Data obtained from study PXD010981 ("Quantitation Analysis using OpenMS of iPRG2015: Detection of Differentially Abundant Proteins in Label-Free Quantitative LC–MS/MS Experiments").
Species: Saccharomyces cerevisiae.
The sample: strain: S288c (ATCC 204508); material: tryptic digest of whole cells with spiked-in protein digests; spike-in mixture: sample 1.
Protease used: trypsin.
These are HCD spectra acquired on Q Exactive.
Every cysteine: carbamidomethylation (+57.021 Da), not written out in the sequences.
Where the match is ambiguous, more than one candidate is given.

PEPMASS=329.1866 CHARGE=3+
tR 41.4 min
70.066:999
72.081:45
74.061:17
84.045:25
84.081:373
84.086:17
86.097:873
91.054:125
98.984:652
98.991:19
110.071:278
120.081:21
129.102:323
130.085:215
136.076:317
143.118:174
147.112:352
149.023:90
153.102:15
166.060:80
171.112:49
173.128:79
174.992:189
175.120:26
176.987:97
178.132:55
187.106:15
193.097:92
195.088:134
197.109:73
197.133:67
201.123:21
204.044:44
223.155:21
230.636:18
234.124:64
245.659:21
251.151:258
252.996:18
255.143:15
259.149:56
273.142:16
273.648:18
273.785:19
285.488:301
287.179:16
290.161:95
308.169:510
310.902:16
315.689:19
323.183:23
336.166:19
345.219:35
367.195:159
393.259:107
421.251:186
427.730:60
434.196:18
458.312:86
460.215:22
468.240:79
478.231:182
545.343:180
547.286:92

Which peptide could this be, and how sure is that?
LHGLPTGYK
Reliability: high
Next best: nothing close

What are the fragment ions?
- 70.066: immonium P
- 74.061: y1++
- 84.081: immonium K-NH3
- 86.097: immonium L/I
- 110.071: immonium H
- 129.102: y1-H2O
- 130.085: y1-NH3
- 136.076: immonium Y
- 143.118: int GL-CO
- 147.112: y1
- 171.112: int GL
- 195.088: int HG
- 223.155: a2
- 251.151: b2
- 290.161: b3-H2O
- 308.169: b3
- 323.183: parent-H2O+++
- 367.195: y3
- 393.259: a4
- 421.251: b4
- 427.730: y8-H2O++
- 468.240: y4
- 547.286: y5-H2O

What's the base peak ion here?
The m/z 70.066 peak is immonium P, meaning the immonium ion of proline.

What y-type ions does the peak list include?
y1, y3 and y4.